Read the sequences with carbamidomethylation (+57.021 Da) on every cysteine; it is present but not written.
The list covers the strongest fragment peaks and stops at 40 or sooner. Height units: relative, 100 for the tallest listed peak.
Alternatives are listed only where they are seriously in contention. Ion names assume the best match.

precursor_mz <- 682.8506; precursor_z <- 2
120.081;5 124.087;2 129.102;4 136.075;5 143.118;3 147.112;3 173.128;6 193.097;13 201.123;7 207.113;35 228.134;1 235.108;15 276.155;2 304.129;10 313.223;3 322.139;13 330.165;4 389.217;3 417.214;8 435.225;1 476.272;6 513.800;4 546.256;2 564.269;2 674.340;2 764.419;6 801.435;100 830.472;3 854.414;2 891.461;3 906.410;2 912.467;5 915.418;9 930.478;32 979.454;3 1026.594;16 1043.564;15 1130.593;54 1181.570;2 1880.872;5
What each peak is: immonium F (120.081); y(1)-H2O (129.102); y(1) (147.112); SL-CO internal (173.128); SL internal (201.123); a(2) (207.113); b(2) (235.108); y(2) (276.155); b(3)-H2O (304.129); b(3) (322.139); SLE internal (330.165); b(4)-H2O (417.214); b(4) (435.225); y(4) (476.272); b(5)-H2O (546.256); b(5) (564.269); p-NH3²⁺ (674.340); y(7) (801.435); y(8)-H2O (912.467); y(8) (930.478); y(9) (1043.564); y(10) (1130.593)
Plausible peptides:
- SFSLEPDITVEK	0.99
PTMs: none | Calculated monoisotopic mass: 1363.6871 Da | Mass error: -0.3 ppm | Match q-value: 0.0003 | Protein match: Rho GTPase-activating protein 11A (Arhgap11a, Q80Y19) | Position in protein: 545-556 | Species: Mus musculus | Order taken from the database: S1-F2, P6-I8, T9-V10

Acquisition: The origin of the sample is Mus musculus. Experimental condition: material: CD4+ effector T cells; extract: Strep-Tactin affinity purification of PD-1 complexes. Proteolysis: trypsin. Acquisition was done on Orbitrap Fusion Lumos. Fragments with a clear isotope pattern were recalculated as singly charged ions.